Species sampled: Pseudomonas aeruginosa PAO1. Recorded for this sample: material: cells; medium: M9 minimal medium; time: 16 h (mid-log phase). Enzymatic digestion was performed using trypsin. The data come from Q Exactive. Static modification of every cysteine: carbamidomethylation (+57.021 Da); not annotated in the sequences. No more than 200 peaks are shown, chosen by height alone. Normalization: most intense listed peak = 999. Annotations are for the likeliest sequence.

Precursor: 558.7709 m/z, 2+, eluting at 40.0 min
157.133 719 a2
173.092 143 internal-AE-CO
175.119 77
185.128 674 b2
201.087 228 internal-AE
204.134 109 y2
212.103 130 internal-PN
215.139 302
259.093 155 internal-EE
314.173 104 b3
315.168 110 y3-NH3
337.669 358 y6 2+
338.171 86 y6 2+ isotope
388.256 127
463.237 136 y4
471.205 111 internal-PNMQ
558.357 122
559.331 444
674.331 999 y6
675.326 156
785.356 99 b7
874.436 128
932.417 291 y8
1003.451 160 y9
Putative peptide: LAEEPNMQGK - very high
Molecular formula: C46H77N13O17S
Calculated monoisotopic mass: 1115.5281 Da
Explained intensity: 77%
Bond coverage: 7 of 9
Source protein: Cysteine synthase (cysK, Q9I0D3)
Protein positions: 285-294
Protein's organism: Pseudomonas aeruginosa
Neutral mass: 1115.527 Da
Stretches of unproven order: P5-N6, G9-K10